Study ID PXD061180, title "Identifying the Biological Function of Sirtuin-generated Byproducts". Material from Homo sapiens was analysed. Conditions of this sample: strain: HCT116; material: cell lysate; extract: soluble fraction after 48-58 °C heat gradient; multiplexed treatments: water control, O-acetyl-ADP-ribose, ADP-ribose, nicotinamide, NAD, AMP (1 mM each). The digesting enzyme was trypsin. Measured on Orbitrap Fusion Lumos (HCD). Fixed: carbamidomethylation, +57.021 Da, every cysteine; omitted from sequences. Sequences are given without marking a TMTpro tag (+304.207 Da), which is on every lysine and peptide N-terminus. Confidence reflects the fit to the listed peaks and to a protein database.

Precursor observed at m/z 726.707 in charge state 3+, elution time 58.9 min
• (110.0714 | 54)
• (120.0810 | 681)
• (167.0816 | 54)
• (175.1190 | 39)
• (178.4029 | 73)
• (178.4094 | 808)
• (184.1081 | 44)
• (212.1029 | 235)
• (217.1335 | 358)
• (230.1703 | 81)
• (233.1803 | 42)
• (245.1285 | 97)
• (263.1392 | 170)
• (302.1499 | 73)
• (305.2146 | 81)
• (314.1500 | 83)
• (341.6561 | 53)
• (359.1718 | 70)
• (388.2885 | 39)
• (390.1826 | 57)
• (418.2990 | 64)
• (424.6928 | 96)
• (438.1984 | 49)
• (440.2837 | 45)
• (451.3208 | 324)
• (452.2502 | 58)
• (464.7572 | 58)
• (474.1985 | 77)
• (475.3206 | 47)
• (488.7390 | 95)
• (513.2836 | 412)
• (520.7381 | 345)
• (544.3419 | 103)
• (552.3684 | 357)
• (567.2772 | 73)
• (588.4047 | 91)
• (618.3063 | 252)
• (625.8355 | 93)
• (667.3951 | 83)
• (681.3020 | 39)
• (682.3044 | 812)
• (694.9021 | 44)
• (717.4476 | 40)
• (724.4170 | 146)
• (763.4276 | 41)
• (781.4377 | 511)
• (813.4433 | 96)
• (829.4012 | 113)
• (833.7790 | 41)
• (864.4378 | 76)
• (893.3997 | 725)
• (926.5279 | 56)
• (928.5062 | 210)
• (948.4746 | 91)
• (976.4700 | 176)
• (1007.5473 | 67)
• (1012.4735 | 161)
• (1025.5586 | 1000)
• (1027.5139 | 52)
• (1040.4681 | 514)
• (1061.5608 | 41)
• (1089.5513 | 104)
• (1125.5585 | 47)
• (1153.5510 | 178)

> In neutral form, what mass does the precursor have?
Neutral mass: 2177.099 Da; formula: (m/z − 1.00728) × 3.

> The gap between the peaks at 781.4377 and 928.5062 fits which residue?
Here the gap is 147.0685, a match for phenylalanine (F) with its residue mass of 147.0684.

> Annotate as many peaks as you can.
y1 +K = 451.3208, y2 +T = 552.3684, y3 +D = 667.3951, y4 +G = 724.4170, y5 +G = 781.4377, y6 +F = 928.5062, y6++ = 464.7572, y7 +P = 1025.5586, y7++ = 513.2836, b1 +M[Oxidation] = 452.2502, b2 +D = 567.2772, b3 +D = 682.3044, b5 +PN = 893.3997, b6 +F = 1040.4681, b7 +I = 1153.5510, y5-H2O = 763.4276, y7-H2O = 1007.5473, b3-CH4SO = 618.3063, b5-CH4SO = 829.4012, b6-CH4SO = 976.4700, a6 = 1012.4735, a7 = 1125.5585, parent++ = 1089.5513, internal-PN-CO = 184.1081, internal-PN = 212.1029, internal-PF-CO = 217.1335, internal-PF = 245.1285, internal-PFG = 302.1499, internal-PNF = 359.1718, internal-DPNF = 474.1985, imm. F = 120.0810, intact tag = 305.2146

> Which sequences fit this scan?
M[Oxidation]DDPNFIPFGGDTK
Estimated probability: 99%

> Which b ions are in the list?
b1, b2, b3, b5, b6 and b7.

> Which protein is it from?
Transforming acidic coiled-coil-containing protein 3 (TACC3, Q9Y6A5), residues 410 to 423.

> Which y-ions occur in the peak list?
y1, y2, y3, y4, y5, y6 and y7.

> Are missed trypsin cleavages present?
Count: 0.